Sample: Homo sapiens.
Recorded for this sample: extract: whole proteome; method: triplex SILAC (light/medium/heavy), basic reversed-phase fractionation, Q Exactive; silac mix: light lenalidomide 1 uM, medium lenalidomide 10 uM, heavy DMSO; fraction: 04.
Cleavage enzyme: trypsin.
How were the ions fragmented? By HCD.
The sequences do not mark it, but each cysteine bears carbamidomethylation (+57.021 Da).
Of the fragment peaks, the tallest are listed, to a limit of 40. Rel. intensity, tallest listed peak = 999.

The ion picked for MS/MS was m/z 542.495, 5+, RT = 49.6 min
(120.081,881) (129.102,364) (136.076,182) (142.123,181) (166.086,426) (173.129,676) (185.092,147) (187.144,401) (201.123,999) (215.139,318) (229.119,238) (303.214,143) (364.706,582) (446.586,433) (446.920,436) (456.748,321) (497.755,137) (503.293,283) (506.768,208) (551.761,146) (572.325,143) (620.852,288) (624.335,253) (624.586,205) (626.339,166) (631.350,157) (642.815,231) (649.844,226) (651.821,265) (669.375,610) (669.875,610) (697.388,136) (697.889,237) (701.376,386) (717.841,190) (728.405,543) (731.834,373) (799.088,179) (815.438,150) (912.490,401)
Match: ITVEDSDKQLLKSPELPSPQAEKR
Probability correct: 90%
Mods: none | Molecular formula: C117H198N32O41 | Theoretical neutral mass: 2707.4392 Da | Bonds covered: 9 of 23 | Protein match: Mitochondrial disaggregase (CLPB, Q9H078) | Order taken from the database: I1-T2, E4-S13, P14-L16, A21-E22, K23-R24
What each peak is:
364.706,y6++
728.405,y6
187.144,a2
912.490,y8
456.748,y8++
215.139,b2
503.293,y4
799.088,y21+++
626.339,y11++
631.350,y5
815.438,y7
303.214,y2